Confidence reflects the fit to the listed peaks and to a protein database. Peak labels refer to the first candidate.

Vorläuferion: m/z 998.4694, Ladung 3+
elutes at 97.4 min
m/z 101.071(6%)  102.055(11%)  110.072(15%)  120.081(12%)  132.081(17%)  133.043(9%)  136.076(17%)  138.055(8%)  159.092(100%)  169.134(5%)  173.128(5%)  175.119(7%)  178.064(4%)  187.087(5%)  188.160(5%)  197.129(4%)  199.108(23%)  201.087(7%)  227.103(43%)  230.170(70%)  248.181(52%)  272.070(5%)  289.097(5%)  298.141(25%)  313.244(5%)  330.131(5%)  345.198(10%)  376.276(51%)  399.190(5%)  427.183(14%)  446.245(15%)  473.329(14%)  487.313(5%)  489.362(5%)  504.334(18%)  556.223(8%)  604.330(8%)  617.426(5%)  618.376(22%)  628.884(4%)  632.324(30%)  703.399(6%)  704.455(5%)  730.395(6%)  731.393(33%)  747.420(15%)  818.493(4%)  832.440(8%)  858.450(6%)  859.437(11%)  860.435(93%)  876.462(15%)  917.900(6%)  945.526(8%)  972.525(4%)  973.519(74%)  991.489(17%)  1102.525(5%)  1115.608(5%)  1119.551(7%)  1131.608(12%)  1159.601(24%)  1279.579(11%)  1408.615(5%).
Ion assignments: Q immonium (101.071), E immonium (102.055), C(cam) immonium (133.043), W immonium (159.092), int PE-CO (199.108), int EA (201.087), int PE (227.103), intact tag (230.170), int C(+57.02)Q (289.097), int PEA (298.141), int EAE (330.131), b1 (345.198), y1 (376.276), int PEAE (427.183), b2 (446.245), y2-NH3 (487.313), y2 (504.334), int PEAEE (556.223), a3 (604.330), y3 (618.376), b3 (632.324), a4 (703.399), y4-NH3 (730.395), b4 (731.393), y4 (747.420), a5 (832.440), y5-H2O (858.450), y5-NH3 (859.437), b5 (860.435), y5 (876.462), y13^2 (917.900), a6 (945.526), b6 (973.519), y6 (991.489), y7-NH3 (1102.525), y7 (1119.551), a7 (1131.608), b7 (1159.601), y8 (1279.579), y9 (1408.615)
Matches: {"(+229.16)-DTWVELWPEAEEC(+57.02)QDEENQK(+229.16)": "99%"}
Mods: a TMT 6/10/11-plex tag on the N-terminus, carbamidomethylation on C13 and a TMT 6/10/11-plex tag on K20 | Calculated monoisotopic mass: 2992.3802 Da | Precursor error: +2.1 ppm | Intensity explained: 80% | Cleavages seen: 16 of 19 | Protein: Complement C3 (C3, Q2UVX4) | Measured neutral mass: 2992.386 Da

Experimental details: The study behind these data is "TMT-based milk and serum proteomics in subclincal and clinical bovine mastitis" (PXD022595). The sample was obtained from Bos taurus. Recorded for this sample: material: serum. Proteins were subjected to digestion with trypsin. Instrument | Q Exactive.